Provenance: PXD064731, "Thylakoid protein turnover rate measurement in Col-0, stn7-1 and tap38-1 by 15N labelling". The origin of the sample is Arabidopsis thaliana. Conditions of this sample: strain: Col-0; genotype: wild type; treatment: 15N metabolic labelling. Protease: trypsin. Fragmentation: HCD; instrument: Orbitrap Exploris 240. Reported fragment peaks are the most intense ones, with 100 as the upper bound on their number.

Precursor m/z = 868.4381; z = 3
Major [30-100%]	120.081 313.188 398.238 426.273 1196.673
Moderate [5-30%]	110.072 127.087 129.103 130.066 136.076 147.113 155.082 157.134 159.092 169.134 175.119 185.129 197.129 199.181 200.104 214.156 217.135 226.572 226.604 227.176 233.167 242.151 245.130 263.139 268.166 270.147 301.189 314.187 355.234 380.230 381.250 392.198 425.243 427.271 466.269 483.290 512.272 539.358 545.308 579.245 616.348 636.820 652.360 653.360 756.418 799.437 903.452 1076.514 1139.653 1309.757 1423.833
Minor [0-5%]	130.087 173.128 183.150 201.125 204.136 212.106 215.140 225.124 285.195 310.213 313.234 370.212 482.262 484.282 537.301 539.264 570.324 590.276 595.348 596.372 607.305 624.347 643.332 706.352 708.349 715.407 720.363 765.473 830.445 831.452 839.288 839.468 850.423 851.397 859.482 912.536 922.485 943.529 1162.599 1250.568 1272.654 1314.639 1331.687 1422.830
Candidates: {"GPLENLLDHLDNPVAN(-17.03)NAWAFATK": 0.15, "GPLENLLDHLDNPVANN(-17.03)AWAFATK": 0.15}
Measured neutral mass: 2602.292 Da
Assignments for the leading candidate: 110.072: Imm-H; 120.081: Imm-F; 127.087: a(2); 129.103: y(1)-H2O; 130.087: y(1)-NH3; 147.113: y(1); 155.082: b(2); 159.092: Imm-W; 225.124: y(4)-NH3^2; 268.166: b(3); 301.189: y(3)-H2O; 466.269: y(4); 537.301: y(5); 607.305: b(6)-NH3; 624.347: b(6); 636.820: y(12)^2; 706.352: y(6)-NH3; 1076.514: y(10); 1272.654: y(12); 1314.639: b(12)-NH3